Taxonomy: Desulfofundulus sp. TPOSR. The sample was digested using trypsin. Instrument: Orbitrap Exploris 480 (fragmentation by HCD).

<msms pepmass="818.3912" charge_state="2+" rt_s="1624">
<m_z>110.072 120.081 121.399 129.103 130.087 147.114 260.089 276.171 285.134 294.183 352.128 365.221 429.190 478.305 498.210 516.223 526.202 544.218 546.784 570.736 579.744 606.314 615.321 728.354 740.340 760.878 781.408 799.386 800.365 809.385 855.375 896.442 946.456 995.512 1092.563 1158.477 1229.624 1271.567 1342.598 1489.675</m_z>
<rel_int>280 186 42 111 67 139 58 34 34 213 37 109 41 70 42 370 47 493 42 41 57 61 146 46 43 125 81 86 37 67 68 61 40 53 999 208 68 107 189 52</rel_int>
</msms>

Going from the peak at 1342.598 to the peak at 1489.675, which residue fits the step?
Delta = 147.077; match: phenylalanine (F) (residue mass 147.068).

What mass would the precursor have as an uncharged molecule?
It is 1634.768 Da, since (m/z − 1.00728) × 2 gives that value.

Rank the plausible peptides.
DGSFHPVDSSELAFK, probability 99%

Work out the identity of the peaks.
y_1 147.114; y_2 294.183; y_3 365.221; y_4 478.305; y_7 781.408; y_8 896.442; y_9 995.512; y_10 1092.563; y_10^2 546.784; y_11 1229.624; y_11^2 615.321; y_14^2 760.878; b_3 260.089; b_5 544.218; b_7 740.340; b_8 855.375; b_11 1158.477; b_11^2 579.744; b_12 1271.567; b_13 1342.598; b_14 1489.675; y_1-H2O 129.103; y_1-NH3 130.087; y_2-H2O 276.171; y_11-H2O^2 606.314; b_5-H2O 526.202; b_11-H2O^2 570.736; a_5 516.223; precursor-H2O^2 809.385; internal FH 285.134; internal GSFH 429.190; imm. H 110.072; imm. F 120.081

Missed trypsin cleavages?
No site was missed.

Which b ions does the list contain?
b3, b5, b7, b8, b11, b12, b13 and b14.

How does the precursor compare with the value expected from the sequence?
The computed m/z is 818.3861; the error is therefore +6.2 ppm.

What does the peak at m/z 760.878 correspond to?
That peak, m/z 760.878, is y_14^2: the last 14 residues (GSFHPVDSSELAFK), charge 2+.